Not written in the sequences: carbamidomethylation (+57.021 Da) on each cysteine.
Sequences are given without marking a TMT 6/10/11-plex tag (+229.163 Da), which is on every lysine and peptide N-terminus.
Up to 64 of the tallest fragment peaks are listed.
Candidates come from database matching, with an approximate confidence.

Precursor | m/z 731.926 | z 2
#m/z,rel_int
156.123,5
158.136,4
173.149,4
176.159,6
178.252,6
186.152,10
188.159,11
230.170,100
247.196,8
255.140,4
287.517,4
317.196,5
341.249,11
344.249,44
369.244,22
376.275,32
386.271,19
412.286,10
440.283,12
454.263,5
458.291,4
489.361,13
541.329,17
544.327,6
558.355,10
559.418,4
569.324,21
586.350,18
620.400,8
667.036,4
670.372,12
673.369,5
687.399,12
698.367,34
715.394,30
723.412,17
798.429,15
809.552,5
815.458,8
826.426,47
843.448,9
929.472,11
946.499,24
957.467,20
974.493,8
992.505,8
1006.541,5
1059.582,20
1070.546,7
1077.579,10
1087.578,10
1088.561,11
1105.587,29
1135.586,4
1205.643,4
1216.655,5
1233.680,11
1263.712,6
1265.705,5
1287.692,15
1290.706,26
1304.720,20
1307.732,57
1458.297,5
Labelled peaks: 376.275 y1; 489.361 y2; 620.400 y3; 1006.541 y6; 1077.579 y7; 386.271 b1; 586.350 b3; 715.394 b4; 843.448 b5; 974.493 b6; 1087.578 b7; 440.283 b2-NH3; 569.324 b3-NH3; 698.367 b4-NH3; 826.426 b5-NH3; 957.467 b6-NH3; 1070.546 b7-NH3; 558.355 a3; 687.399 a4; 815.458 a5; 946.499 a6; 1059.582 a7; 723.412 prec-NH3++; 230.170 whole tag
Assignment: RAEEQMLK (firm)
Molecular formula: C57[13C]8H113N15[15N]2O18S
Matched intensity: 52%
Bonds covered: 7 of 7
Taxon: Homo sapiens
Observed mass: 1461.837 Da

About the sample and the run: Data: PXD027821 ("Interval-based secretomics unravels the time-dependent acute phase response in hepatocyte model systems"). Sample species: Homo sapiens. Conditions of this sample: material: secretome (cell culture supernatant). Digestion enzyme: trypsin. Mass spectrometer used: Q Exactive.